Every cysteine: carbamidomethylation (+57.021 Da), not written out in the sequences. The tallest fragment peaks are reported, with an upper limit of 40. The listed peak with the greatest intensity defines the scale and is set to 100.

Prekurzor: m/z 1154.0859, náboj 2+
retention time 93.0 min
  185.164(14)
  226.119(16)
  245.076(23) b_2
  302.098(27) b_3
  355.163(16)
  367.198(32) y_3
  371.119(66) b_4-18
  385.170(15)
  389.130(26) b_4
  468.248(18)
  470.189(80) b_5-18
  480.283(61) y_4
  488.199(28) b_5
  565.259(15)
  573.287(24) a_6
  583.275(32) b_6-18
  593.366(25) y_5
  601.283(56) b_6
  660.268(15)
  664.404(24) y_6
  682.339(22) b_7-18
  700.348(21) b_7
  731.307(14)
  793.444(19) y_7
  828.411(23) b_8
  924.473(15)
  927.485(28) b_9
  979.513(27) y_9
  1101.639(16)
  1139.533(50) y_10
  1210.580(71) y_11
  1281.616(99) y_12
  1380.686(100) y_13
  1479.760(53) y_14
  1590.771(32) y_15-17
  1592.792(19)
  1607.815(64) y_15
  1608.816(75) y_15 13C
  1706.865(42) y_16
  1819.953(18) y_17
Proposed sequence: DEGSVLVQVVAACGEEAILGYK
Posterior probability: 0.99
Formula: C100H163N25O35S
Mass error: +4.7 ppm
Bond coverage: 17 of 21
Order not shown by the fragments: D1-E2, G14-E15, G20-K22

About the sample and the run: Protein cleavage by trypsin. Fragmented using HCD.